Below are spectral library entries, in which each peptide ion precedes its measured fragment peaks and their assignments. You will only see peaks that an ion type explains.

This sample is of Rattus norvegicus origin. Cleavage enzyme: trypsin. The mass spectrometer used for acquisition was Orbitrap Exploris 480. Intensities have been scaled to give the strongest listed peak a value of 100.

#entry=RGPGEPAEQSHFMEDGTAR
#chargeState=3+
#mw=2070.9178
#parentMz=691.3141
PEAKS
[120.081, 12] [immonium F]
[175.119, 36] [y1]
[197.103, 12] [b2-NH3]
[225.098, 9] [int. SH]
[285.135, 7] [int. HF]
[404.225, 47] [y4]
[497.246, 47] [b5]
[519.252, 14] [y5]
[573.766, 35] [b11++]
[648.296, 29] [y6]
[665.336, 23] [b7]
[685.310, 14] [parent-H2O+++]
[685.640, 24] [parent-NH3+++]
[766.385, 10] [a8]
[779.336, 79] [y7]
[794.379, 43] [b8]
[894.445, 8] [a9]
[922.437, 30] [b9]
[926.403, 100] [y8]
[981.474, 19] [a10]
[1009.469, 70] [b10]
[1063.462, 49] [y9]
[1128.517, 17] [b11-H2O]
[1150.493, 28] [y10]
[1261.528, 10] [y11-NH3]
[1293.598, 21] [b12]
[1553.691, 9] [b14]
[1575.684, 11] [y14]
//
Estimated confidence: confident, 99%

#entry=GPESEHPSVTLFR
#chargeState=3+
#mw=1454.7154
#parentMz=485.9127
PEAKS
[120.081, 54] [immonium F]
[127.087, 61] [a2]
[155.081, 24] [b2]
[175.119, 29] [y1]
[322.187, 6] [y2]
[354.140, 8] [int. SEH]
[466.905, 6] [y12+++]
[483.183, 7] [int. ESEH]
[536.320, 15] [y4]
[635.387, 14] [y5]
[722.419, 24] [y6]
[819.472, 100] [y7]
[956.528, 7] [y8]
[1172.602, 6] [y10]
[1283.636, 11] [y11-H2O]
[1301.648, 10] [y11]
//
Estimated confidence: confident, 99%

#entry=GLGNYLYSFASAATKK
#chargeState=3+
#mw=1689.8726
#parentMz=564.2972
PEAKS
[120.081, 46] [immonium F]
[129.102, 62] [y1-H2O]
[136.076, 79] [immonium Y]
[143.118, 100] [a2]
[147.113, 15] [y1]
[171.113, 24] [b2]
[275.208, 5] [y2]
[335.135, 26] [int. GNY]
[376.255, 6] [y3]
[518.330, 6] [y5]
[605.362, 14] [y6]
[676.400, 15] [y7]
[823.467, 12] [y8]
[910.499, 28] [y9]
[1073.562, 31] [y10]
[1186.647, 9] [y11]
//
Estimated confidence: confident, 99%

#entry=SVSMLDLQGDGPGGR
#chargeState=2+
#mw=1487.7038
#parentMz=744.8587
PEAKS
[159.113, 70] [a2]
[175.119, 37] [y1]
[187.108, 45] [b2]
[191.085, 19] [int. SM-CO]
[201.123, 11] [int. LD-CO]
[219.080, 31] [int. SM]
[229.118, 9] [int. LD]
[270.109, 11] [int. DGP]
[274.140, 43] [b3]
[332.164, 8] [int. SML]
[360.158, 9] [int. MLD]
[386.214, 13] [y4]
[387.170, 22] [b4-H2O]
[405.181, 7] [b4]
[443.236, 95] [y5]
[447.190, 21] [int. SMLD]
[558.263, 11] [y6]
[615.284, 79] [y7]
[856.427, 51] [y9]
[971.453, 100] [y10]
[1084.538, 55] [y11]
[1215.581, 15] [y12]
[1240.540, 15] [b13-NH3]
[1302.611, 41] [y13]
//
Estimated confidence: confident, 99%